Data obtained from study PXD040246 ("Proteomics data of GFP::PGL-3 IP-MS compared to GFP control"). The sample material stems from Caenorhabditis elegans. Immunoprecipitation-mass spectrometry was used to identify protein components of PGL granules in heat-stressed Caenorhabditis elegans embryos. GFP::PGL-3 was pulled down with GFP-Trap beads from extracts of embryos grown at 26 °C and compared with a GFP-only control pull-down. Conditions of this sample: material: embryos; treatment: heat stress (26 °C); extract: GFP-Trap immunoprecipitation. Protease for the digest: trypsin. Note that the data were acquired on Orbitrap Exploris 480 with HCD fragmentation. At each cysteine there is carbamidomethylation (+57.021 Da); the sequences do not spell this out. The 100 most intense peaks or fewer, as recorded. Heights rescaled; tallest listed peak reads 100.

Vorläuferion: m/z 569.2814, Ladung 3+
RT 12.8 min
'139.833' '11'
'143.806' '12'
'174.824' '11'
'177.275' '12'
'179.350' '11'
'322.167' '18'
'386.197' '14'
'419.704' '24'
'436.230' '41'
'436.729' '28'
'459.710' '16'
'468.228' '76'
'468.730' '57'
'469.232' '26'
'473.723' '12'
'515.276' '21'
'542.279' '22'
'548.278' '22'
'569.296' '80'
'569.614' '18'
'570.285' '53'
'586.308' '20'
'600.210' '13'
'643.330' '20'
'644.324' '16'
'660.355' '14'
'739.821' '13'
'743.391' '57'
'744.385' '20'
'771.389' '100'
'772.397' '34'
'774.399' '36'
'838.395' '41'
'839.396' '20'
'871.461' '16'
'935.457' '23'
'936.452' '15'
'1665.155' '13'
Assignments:
838.395 → y7+
419.704 → y7++
935.457 → y8+
468.228 → y8++
515.276 → b5+
586.308 → b6+
643.330 → b7+
322.167 → b7++
771.389 → b8+
386.197 → b8++
774.399 → y7-CH4SO+
436.230 → y8-CH4SO++
459.710 → y8-NH3++
743.391 → a8+
436.729 → y8-CH4SO++ 13C
468.730 → y8++ 13C
469.232 → y8++ 13C2
772.397 → b8+ 13C
839.396 → y7+ 13C
936.452 → y8+ 13C
Rank 1: RPGGFAGQPPQM[+15.9949]HGPR 90%
PTMs: oxidation on M12; Molecular formula: C73H112N26O20S; Monoisotopic mass: 1704.8267 Da; Bonds covered: 5 of 15; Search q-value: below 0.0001; Protein match: SWI/SNF chromatin-remodeling accessory subunit 2 (swsn-2.2, O02101); Location: 27-42; Organism: Caenorhabditis elegans; Order taken from the database: R1-F5, P10-R16